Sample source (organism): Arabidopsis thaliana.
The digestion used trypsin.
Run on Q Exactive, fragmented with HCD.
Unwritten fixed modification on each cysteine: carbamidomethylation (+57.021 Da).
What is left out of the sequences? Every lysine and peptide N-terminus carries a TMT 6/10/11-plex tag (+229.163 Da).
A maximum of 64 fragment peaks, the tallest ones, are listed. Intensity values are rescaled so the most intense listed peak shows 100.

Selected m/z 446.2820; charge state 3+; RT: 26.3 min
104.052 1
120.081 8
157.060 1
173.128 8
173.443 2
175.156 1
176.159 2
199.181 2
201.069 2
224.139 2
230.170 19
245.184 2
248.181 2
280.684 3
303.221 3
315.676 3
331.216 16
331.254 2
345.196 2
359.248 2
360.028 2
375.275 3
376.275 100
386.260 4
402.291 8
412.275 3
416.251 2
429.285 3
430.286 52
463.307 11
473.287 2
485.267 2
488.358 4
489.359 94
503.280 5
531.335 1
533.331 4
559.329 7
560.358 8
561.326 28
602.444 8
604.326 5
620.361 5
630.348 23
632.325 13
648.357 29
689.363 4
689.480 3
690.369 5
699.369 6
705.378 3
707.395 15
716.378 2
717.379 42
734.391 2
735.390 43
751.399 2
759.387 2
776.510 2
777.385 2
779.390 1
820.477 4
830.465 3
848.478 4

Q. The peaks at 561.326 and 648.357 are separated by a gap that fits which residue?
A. Difference 87.031, in line with serine (S) (residue mass 87.032).

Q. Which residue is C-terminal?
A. K, that is, lysine.

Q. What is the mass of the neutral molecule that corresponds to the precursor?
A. Computed: 1335.824 Da. Method: (m/z − 1.00728) × 3.

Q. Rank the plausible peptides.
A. TVMSSIIK
Confidence: firm
Runners-up: none in contention

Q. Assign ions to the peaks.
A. 376.275 = y1 | 489.359 = y2 | 245.184 = y2^2 | 602.444 = y3 | 689.480 = y4 | 776.510 = y5 | 331.216 = b1 | 430.286 = b2 | 561.326 = b3 | 648.357 = b4 | 735.390 = b5 | 848.478 = b6 | 359.248 = y1-NH3 | 412.275 = b2-H2O | 630.348 = b4-H2O | 717.379 = b5-H2O | 830.465 = b6-H2O | 303.221 = a1 | 402.291 = a2 | 533.331 = a3 | 620.361 = a4 | 707.395 = a5 | 820.477 = a6 | 104.052 = imm. M | 230.170 = tag ion

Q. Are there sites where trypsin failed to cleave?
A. No, none.

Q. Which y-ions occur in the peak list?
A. y1, y2, y3, y4 and y5.